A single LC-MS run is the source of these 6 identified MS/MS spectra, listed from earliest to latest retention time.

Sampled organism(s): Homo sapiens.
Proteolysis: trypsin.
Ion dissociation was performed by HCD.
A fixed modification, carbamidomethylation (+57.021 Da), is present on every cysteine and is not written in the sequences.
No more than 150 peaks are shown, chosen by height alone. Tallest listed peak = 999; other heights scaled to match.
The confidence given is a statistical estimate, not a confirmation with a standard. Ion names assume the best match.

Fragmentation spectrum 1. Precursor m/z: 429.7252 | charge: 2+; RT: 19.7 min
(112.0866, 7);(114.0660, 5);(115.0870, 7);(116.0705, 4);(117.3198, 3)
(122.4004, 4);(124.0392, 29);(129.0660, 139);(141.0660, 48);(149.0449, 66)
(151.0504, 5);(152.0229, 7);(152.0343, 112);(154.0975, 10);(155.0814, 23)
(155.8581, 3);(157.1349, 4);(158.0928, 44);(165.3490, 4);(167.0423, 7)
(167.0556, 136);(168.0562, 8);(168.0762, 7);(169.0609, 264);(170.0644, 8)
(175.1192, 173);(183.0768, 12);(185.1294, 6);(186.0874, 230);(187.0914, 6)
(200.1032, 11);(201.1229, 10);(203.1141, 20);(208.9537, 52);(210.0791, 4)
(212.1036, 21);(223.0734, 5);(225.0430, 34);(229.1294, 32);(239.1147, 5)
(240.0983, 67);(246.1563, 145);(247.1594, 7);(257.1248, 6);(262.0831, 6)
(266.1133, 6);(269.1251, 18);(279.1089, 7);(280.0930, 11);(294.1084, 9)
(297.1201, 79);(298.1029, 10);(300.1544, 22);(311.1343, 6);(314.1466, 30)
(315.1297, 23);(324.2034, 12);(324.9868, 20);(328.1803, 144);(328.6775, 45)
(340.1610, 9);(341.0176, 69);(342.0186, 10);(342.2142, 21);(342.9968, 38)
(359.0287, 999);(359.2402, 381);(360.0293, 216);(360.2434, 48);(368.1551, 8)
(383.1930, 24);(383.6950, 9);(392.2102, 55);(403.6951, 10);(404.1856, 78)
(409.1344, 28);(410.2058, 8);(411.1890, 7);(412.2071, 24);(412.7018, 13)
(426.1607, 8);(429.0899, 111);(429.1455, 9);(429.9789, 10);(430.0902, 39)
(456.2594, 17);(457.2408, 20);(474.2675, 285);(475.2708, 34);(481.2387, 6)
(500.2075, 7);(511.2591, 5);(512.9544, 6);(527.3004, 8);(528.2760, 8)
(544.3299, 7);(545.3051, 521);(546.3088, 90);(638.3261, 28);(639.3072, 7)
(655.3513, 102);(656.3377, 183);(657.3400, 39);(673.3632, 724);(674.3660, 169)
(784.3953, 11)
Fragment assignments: {"175.1192": "y1 +R", "246.1563": "y2 +A", "359.2402": "y3 +L", "474.2675": "y4 +D", "545.3051": "y5 +A", "673.3632": "y6 +Q", "186.0874": "b2 +GQ", "314.1466": "b3 +Q", "500.2075": "b5 +AD", "229.1294": "y2-NH3", "342.2142": "y3-NH3", "456.2594": "y4-H2O", "457.2408": "y4-NH3", "528.2760": "y5-NH3", "655.3513": "y6-H2O", "656.3377": "y6-NH3", "328.1803": "y6-H2O++", "784.3953": "y7-NH3", "392.2102": "y7-H2O++", "168.0762": "b2-H2O", "169.0609": "b2-NH3", "297.1201": "b3-NH3", "368.1551": "b4-NH3", "158.0928": "a2", "157.1349": "internal LA-CO", "185.1294": "internal LA", "200.1032": "internal QA", "257.1248": "internal QQ", "300.1544": "internal ADL", "315.1297": "internal QAD", "112.0866": "R-NH3 immonium", "170.0644": "b2-NH3 iso1", "187.0914": "b2 iso1", "247.1594": "y2 iso1", "360.2434": "y3 iso1", "475.2708": "y4 iso1", "546.3088": "y5 iso1", "657.3400": "y6-NH3 iso1", "674.3660": "y6 iso1"}
Possible peptides:
#1 GQQADLAR [0.99]

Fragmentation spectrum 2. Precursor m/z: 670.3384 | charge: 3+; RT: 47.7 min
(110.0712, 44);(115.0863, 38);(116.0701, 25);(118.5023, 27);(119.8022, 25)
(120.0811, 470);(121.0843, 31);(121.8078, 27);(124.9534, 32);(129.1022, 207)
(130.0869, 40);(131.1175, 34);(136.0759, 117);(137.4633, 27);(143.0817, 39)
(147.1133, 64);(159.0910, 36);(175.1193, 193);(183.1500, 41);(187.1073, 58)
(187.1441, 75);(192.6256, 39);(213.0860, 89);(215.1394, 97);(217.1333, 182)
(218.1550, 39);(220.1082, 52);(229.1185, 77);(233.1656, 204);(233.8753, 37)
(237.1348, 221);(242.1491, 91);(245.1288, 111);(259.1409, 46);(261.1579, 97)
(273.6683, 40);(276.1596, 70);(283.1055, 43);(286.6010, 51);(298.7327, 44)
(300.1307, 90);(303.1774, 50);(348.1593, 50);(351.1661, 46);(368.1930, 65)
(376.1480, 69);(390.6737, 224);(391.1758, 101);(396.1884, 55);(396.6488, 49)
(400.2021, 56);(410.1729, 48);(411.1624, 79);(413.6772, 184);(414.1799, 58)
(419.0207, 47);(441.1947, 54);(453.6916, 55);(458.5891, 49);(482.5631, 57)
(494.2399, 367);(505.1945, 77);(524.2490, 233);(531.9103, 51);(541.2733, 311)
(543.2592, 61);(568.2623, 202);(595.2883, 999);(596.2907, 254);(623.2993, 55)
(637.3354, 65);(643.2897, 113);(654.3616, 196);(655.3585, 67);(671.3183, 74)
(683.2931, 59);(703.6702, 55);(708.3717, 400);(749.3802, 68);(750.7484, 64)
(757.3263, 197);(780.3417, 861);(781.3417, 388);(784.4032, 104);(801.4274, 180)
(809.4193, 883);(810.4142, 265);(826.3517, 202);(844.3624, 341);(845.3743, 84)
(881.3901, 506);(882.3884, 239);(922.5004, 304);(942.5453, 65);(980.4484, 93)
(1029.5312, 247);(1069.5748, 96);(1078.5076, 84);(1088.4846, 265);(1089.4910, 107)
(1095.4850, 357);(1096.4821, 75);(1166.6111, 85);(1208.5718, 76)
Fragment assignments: {"147.1133": "y1 +K", "276.1596": "y2 +E", "568.2623": "y4 +YE", "683.2931": "y5 +D", "780.3417": "y6 +P", "390.6737": "y6++", "881.3901": "y7 +T", "441.1947": "y7++", "980.4484": "y8 +V", "1095.4850": "y9 +N(+0.98)", "1208.5718": "y10 +L", "242.1491": "b2 +IQ", "541.2733": "b5 +GNQ", "654.3616": "b6 +L", "801.4274": "b7 +F", "1029.5312": "b9 +LN(+0.98)", "129.1022": "y1-H2O", "130.0869": "y1-NH3", "396.1884": "b4-NH3", "524.2490": "b5-NH3", "637.3354": "b6-NH3", "784.4032": "b7-NH3", "300.1307": "internal QGN", "376.1480": "internal PDY", "505.1945": "internal PDYE", "120.0811": "F immonium", "136.0759": "Y immonium", "121.0843": "F immonium iso1", "391.1758": "y6++ iso1", "781.3417": "y6 iso1", "882.3884": "y7 iso1", "1096.4821": "y9 iso1"}
Possible peptides:
#1 IQGNQLFLN(+0.98)VTPDYEEK [0.90]

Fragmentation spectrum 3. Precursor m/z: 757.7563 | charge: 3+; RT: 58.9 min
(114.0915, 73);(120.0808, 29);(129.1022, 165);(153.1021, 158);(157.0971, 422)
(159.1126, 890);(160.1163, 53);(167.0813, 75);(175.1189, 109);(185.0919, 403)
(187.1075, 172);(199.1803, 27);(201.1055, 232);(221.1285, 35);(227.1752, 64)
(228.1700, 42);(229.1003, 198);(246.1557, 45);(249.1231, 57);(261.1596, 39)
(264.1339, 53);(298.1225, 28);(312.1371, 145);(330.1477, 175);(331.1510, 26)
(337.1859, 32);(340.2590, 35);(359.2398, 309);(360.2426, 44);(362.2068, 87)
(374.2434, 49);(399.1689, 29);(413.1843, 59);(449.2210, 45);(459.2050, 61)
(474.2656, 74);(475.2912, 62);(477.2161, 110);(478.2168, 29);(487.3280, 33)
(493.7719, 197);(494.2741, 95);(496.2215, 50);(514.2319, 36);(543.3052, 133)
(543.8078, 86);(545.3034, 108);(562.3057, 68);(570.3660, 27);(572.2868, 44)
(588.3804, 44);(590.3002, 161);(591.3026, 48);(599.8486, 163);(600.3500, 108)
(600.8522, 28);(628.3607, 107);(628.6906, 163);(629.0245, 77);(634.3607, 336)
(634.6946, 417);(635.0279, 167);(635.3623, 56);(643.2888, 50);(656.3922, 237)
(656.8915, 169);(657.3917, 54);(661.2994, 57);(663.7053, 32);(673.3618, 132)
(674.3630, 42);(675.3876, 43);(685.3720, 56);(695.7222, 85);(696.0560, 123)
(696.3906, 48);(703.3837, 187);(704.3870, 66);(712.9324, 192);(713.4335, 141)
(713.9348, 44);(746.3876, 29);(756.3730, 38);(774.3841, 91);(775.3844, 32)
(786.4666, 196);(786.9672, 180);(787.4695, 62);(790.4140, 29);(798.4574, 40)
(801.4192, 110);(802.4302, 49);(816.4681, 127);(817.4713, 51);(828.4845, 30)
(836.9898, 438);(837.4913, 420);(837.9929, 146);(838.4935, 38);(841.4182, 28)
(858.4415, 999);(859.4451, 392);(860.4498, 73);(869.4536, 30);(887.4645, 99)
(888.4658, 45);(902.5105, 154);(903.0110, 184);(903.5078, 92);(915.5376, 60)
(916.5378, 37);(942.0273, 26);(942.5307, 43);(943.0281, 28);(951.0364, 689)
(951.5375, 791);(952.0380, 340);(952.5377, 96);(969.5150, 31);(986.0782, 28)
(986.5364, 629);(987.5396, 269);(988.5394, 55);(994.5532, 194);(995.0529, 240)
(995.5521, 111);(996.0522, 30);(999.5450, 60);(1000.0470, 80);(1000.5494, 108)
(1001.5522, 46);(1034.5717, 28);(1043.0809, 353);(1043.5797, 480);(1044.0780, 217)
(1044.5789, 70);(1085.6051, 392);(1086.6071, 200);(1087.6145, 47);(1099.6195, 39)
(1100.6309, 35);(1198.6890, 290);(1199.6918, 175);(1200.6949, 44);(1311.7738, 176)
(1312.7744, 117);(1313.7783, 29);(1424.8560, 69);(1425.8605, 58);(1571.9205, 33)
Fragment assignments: {"175.1189": "y1 +R", "246.1557": "y2 +A", "359.2398": "y3 +L", "474.2656": "y4 +D", "545.3034": "y5 +A", "673.3618": "y6 +Q", "337.1859": "y6++", "801.4192": "y7 +Q", "858.4415": "y8 +G", "986.5364": "y9 +K", "493.7719": "y9++", "1085.6051": "y10 +V", "543.3052": "y10++", "1198.6890": "y11 +L", "599.8486": "y11++", "1311.7738": "y12 +L", "656.3922": "y12++", "1424.8560": "y13 +L", "712.9324": "y13++", "1571.9205": "y14 +F", "786.4666": "y14++", "836.9898": "y15++ +T", "902.5105": "y16++ +M", "951.0364": "y17++ +P", "994.5532": "y18++ +S", "1043.0809": "y19++ +P", "695.7222": "y19+++", "187.1075": "b2 +SV", "841.4182": "y8-NH3", "969.5150": "y9-NH3", "828.4845": "y15-NH3++", "942.0273": "y17-H2O++", "942.5307": "y17-NH3++", "159.1126": "a2", "157.0971": "internal PS-CO", "167.0813": "internal PS-H2O", "185.0919": "internal PS", "199.1803": "internal LL-CO", "201.1055": "internal PM-CO", "221.1285": "internal TF-CO", "227.1752": "internal LL", "228.1700": "internal VK", "229.1003": "internal PM", "249.1231": "internal TF", "261.1596": "internal FL", "312.1371": "internal PMT-H2O", "330.1477": "internal PMT", "340.2590": "internal LLL", "362.2068": "internal TFL", "374.2434": "internal FLL", "413.1843": "internal PSPM", "475.2912": "internal TFLL", "477.2161": "internal PMTF", "487.3280": "internal FLLL", "514.2319": "internal PSPMT", "590.3002": "internal PMTFL", "661.2994": "internal PSPMTF", "703.3837": "internal PMTFLL", "120.0808": "F immonium", "160.1163": "a2 iso1", "331.1510": "internal PMT iso1", "360.2426": "y3 iso1", "478.2168": "internal PMTF iso1", "494.2741": "y9++ iso1", "543.8078": "y10++ iso1", "591.3026": "internal PMTFL iso1", "600.3500": "y11++ iso1", "600.8522": "y11++ iso2", "656.8915": "y12++ iso1", "657.3917": "y12++ iso2", "674.3630": "y6 iso1", "696.0560": "y19+++ iso1", "696.3906": "y19+++ iso2", "704.3870": "internal PMTFLL iso1", "713.4335": "y13++ iso1", "713.9348": "y13++ iso2", "786.9672": "y14++ iso1", "787.4695": "y14++ iso2", "837.4913": "y15++ iso1", "837.9929": "y15++ iso2", "838.4935": "y15++ iso3", "859.4451": "y8 iso1", "860.4498": "y8 iso2", "903.0110": "y16++ iso1", "903.5078": "y16++ iso2", "943.0281": "y17-NH3++ iso1", "951.5375": "y17++ iso1", "952.0380": "y17++ iso2", "952.5377": "y17++ iso3", "987.5396": "y9 iso1", "988.5394": "y9 iso2", "995.0529": "y18++ iso1", "995.5521": "y18++ iso2", "996.0522": "y18++ iso3", "1043.5797": "y19++ iso1", "1044.0780": "y19++ iso2", "1044.5789": "y19++ iso3", "1086.6071": "y10 iso1", "1087.6145": "y10 iso2", "1199.6918": "y11 iso1", "1200.6949": "y11 iso2", "1312.7744": "y12 iso1", "1313.7783": "y12 iso2", "1425.8605": "y13 iso1"}
Possible peptides:
#1 SVPSPMTFLLLVKGQQADLAR [0.99]

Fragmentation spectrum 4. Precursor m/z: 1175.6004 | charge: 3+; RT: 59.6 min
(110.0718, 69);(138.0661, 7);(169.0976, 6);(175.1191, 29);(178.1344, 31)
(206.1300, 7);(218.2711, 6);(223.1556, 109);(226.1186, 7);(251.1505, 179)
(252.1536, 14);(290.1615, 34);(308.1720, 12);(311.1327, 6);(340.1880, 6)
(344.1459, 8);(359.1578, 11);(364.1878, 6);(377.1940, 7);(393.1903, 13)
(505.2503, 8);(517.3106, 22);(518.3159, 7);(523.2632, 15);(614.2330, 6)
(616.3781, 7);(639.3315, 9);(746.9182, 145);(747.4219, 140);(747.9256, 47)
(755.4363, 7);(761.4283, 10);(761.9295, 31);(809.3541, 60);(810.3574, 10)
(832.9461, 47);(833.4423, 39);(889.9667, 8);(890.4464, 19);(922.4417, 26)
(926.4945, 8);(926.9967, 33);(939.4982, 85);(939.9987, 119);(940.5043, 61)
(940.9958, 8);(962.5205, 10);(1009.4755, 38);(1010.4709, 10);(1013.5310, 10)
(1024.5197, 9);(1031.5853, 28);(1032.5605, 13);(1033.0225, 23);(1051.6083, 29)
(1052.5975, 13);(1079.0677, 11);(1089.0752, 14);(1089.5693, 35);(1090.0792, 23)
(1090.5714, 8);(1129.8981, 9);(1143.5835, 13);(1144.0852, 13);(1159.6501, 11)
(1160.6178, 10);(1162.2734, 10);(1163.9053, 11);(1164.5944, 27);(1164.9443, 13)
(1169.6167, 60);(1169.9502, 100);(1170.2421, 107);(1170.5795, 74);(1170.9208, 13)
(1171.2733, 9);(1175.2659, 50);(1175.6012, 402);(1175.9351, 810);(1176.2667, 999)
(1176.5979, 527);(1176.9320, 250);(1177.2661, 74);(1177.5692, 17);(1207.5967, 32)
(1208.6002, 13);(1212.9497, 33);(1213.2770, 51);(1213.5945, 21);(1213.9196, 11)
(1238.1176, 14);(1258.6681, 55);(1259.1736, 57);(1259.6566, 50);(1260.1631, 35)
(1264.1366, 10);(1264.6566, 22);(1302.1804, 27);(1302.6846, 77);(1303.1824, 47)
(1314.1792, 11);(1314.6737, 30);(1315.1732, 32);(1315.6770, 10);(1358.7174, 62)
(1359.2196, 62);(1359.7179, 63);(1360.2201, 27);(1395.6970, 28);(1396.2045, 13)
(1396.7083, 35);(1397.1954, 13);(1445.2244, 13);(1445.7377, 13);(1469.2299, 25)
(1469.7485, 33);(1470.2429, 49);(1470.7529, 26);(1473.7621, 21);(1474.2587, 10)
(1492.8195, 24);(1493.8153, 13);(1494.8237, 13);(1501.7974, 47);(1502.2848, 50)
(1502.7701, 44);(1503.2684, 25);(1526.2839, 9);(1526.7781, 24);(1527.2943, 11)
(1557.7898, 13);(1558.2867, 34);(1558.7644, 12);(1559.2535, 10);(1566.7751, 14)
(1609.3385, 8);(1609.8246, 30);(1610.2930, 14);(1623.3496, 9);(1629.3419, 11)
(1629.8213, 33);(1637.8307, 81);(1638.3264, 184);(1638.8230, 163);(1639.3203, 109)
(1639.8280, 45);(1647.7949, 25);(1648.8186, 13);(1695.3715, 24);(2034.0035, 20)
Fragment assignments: {"175.1191": "y1 +R", "393.1903": "y3 +MS", "639.3315": "y5 +FV", "1051.6083": "y9", "1492.8195": "y13", "746.9182": "y13++", "832.9461": "y15++ +GD", "889.9667": "y16++ +N", "939.4982": "y17++ +V", "1089.0752": "y20++ +LAD", "1258.6681": "y23++ +PLE", "1302.1804": "y24++ +S", "1358.7174": "y25++ +L", "1609.3385": "y31++", "1637.8307": "y32++ +G", "251.1505": "b2 +HL", "308.1720": "b3 +G", "523.2632": "b5 +SQ", "809.3541": "b9", "922.4417": "b10 +L", "1009.4755": "b11 +S", "1647.7949": "b17", "290.1615": "b3-H2O", "377.1940": "b4-H2O", "505.2503": "b5-H2O", "1557.7898": "b31-H2O++", "1558.2867": "b31-NH3++", "223.1556": "a2", "1169.6167": "precursor-H2O+++", "1175.6012": "precursor+++", "340.1880": "internal PLE", "110.0718": "H immonium", "252.1536": "b2 iso1", "747.4219": "y13++ iso1", "747.9256": "y13++ iso2", "810.3574": "b9 iso1", "833.4423": "y15++ iso1", "939.9987": "y17++ iso1", "940.5043": "y17++ iso2", "1010.4709": "b11 iso1", "1089.5693": "y20++ iso1", "1090.0792": "y20++ iso2", "1090.5714": "y20++ iso3", "1169.9502": "precursor-H2O+++ iso1", "1175.9351": "precursor+++ iso1", "1176.2667": "precursor+++ iso2", "1176.5979": "precursor+++ iso3", "1259.1736": "y23++ iso1", "1302.6846": "y24++ iso1", "1303.1824": "y24++ iso2", "1359.2196": "y25++ iso1", "1359.7179": "y25++ iso2", "1360.2201": "y25++ iso3", "1493.8153": "y13 iso1", "1494.8237": "y13 iso2", "1638.3264": "y32++ iso1", "1638.8230": "y32++ iso2", "1639.3203": "y32++ iso3"}
Possible peptides:
#1 HLGSQGGGDLSPLELADVNGDGLRDVLLSFVMSR [0.90]

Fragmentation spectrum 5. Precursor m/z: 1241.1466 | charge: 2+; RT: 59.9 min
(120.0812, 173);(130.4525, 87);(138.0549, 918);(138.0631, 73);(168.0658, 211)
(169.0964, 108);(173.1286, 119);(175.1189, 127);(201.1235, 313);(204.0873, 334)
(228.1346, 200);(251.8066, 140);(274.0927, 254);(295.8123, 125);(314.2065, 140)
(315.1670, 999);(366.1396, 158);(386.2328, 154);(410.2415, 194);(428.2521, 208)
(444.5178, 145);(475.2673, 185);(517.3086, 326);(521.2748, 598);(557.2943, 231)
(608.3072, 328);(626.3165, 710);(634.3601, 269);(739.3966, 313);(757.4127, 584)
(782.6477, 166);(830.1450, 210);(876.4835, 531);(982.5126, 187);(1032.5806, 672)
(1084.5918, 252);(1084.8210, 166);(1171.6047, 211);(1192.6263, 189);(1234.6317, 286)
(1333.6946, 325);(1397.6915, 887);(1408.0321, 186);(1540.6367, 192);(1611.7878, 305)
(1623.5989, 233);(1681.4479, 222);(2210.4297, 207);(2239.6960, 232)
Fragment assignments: {"521.2748": "y4", "634.3601": "y5 +L", "876.4835": "y7 +EL", "1032.5806": "y9 +GV", "1234.6317": "y11 +SD", "1397.6915": "y12 +Y", "1611.7878": "y14 +DV", "201.1235": "b2 +SI", "315.1670": "b3 +N", "428.2521": "b4 +L", "757.4127": "b7 +SEL", "1084.5918": "b10 +IDV", "1333.6946": "y12-CH4SO", "410.2415": "b4-H2O", "626.3165": "b6-H2O", "739.3966": "b7-H2O", "173.1286": "a2", "228.1346": "internal IN"}
Possible peptides:
#1 SINLSELIDVYSDGVELLQM(+15.99)VK [0.98]

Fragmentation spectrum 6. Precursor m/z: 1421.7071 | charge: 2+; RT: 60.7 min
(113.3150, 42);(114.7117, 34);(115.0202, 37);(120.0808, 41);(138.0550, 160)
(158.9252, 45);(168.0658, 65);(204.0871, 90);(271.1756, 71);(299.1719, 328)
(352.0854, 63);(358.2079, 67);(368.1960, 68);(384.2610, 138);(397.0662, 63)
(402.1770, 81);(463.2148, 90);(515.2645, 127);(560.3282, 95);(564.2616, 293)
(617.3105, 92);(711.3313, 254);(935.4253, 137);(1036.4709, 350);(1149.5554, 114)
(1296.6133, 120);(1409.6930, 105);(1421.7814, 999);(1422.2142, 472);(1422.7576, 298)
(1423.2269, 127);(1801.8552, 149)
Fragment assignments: {"463.2148": "y5", "564.2616": "y6 +T", "711.3313": "y7 +F", "935.4253": "y9 +SH", "1036.4709": "y10 +T", "1149.5554": "y11 +I", "1296.6133": "y12 +F", "1409.6930": "y13 +L", "299.1719": "b4", "271.1756": "a4", "120.0808": "F immonium"}
Possible peptides:
#1 GALGISFTFFGTSFLFITSHFTSGDGK [0.90]